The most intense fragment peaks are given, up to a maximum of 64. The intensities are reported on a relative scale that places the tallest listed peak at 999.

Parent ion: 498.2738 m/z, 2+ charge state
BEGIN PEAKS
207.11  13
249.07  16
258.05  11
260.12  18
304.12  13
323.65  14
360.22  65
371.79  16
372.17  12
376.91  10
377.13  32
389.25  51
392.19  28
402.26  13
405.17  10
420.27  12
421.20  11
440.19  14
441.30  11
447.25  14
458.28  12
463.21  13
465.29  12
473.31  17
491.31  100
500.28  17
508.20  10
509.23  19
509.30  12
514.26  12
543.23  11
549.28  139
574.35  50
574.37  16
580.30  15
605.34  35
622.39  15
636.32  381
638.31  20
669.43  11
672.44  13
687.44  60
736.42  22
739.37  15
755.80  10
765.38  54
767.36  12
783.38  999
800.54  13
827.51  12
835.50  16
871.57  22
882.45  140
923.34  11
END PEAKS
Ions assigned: 389.25 = y3 +LTR, 549.28 = y4 +C(+57.02), 636.32 = y5 +S, 783.38 = y6 +F, 392.19 = y6++, 882.45 = y7 +V, 360.22 = b3 +LVF, 765.38 = y6-H2O
Potential peptides:
#1 LVFSC(+57.02)LTR 99%
PTMs: carbamidomethylation on C5
Formula: C44H74N12O12S
Calculated monoisotopic mass: 994.5270 Da
Mass error: +6.1 ppm
Matched intensity: 69%
Residues whose order the peaks leave open: L6-R8

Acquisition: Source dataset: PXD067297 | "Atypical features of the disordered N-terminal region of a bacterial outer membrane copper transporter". Sample source (organism): Caulobacter vibrioides NA1000. Enzymatic digestion was performed using trypsin. Instrument: timsTOF Pro.